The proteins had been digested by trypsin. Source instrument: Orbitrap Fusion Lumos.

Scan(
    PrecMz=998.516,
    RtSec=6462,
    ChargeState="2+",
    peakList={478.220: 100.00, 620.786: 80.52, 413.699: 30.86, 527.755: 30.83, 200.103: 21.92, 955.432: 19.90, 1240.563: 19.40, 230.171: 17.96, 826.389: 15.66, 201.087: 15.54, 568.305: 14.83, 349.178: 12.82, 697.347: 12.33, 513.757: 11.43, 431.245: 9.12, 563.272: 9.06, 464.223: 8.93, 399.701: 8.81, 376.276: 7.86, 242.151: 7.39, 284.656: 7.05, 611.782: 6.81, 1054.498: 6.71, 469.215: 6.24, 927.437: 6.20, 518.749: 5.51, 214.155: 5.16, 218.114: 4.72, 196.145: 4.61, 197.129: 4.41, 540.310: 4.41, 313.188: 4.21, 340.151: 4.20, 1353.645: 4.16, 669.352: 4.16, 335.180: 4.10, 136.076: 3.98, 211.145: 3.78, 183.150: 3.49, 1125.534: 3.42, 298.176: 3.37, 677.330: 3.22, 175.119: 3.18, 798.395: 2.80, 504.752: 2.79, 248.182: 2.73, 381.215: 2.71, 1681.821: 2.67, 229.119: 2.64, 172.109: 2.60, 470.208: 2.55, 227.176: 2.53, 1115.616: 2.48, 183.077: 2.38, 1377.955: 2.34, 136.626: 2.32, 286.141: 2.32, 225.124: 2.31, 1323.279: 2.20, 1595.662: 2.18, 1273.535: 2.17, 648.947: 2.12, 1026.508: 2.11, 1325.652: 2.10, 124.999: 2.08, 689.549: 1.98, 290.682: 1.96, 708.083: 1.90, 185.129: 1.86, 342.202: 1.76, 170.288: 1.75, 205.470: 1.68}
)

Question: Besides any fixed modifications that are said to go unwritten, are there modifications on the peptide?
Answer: Yes. Mods: a TMT 6/10/11-plex tag on the N-terminus.

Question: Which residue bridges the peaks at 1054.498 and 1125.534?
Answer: The gap equals 71.036 and corresponds to alanine (A), which has a residue mass of 71.037.

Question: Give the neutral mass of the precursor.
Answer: 1995.017 Da = 2 × (m/z − 1.00728).

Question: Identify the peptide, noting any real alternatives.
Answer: (+229.16)-SNHEEEVADLLAQIQA, probability 0.99

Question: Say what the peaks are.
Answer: 620.786 = b9^2+; 200.103 = y2-H2O; 955.432 = b6; 1240.563 = b9; 230.171 = whole tag; 826.389 = b5; 201.087 = y2-NH3; 568.305 = b3; 697.347 = b4; 431.245 = b2; 563.272 = b8^2+; 611.782 = b9-H2O^2+; 1054.498 = b7; 927.437 = a6; 218.114 = y2; 540.310 = a3; 313.188 = y3-H2O; 1353.645 = b10; 669.352 = a4; 1125.534 = b8; 677.330 = b10^2+; 798.395 = a5; 286.141 = int VAD; 1026.508 = a7; 1325.652 = a10; 342.202 = int DLL

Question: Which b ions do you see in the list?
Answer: b2, b3, b4, b5, b6, b7, b8, b9 and b10.